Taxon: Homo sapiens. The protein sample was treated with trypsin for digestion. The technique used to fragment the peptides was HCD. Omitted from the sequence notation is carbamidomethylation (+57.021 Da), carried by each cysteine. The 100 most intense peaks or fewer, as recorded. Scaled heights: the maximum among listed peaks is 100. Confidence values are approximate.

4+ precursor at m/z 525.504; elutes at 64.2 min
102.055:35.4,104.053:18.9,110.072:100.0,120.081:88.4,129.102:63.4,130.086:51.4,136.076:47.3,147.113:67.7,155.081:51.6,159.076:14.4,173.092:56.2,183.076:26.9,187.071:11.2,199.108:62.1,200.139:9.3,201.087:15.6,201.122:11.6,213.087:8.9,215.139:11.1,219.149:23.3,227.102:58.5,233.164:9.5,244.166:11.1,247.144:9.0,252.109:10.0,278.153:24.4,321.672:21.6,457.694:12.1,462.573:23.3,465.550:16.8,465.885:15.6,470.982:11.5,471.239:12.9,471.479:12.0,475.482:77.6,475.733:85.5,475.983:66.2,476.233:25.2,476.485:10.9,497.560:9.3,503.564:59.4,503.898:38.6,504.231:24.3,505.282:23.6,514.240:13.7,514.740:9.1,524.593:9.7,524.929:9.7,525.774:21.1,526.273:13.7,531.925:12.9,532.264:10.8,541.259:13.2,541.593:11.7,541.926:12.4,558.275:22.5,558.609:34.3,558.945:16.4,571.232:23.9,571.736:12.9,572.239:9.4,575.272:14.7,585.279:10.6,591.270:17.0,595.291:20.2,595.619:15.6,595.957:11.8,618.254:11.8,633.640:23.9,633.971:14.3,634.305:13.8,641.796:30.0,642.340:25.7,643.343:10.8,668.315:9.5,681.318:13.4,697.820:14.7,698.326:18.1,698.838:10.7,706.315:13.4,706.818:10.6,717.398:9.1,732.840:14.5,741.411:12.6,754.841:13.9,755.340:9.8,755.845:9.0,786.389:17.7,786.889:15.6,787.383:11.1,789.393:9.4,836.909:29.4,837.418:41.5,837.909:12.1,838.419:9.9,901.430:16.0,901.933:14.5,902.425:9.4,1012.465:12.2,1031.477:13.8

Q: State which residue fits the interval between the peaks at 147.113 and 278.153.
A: Spacing 131.040 -> methionine (M), residue mass 131.040.

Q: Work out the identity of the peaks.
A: y1 147.11; y2 278.15; y4 505.28; y5 642.34; y5++ 321.67; y6 741.41; y11+++ 462.57; y13++ 786.39; y14++ 836.91; y14+++ 558.28; y15++ 901.43; y16+++ 633.64; y16++++ 475.48; b2 201.09; y1-H2O 129.10; y1-NH3 130.09; b2-H2O 183.08; a1 102.06; a2 173.09; imm M 104.05; imm H 110.07; y16++++ isotope 475.73; y16++++ 2nd isotope 475.98; y16++++ 3rd isotope 476.23; y14+++ isotope 558.61; y14+++ 2nd isotope 558.95; y16+++ isotope 633.97; y16+++ 2nd isotope 634.31; y5 isotope 643.34; y13++ isotope 786.89; y14++ isotope 837.42; y15++ isotope 901.93

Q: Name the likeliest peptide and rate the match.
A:
  EAPETGEERDLMVHNIMK - 0.99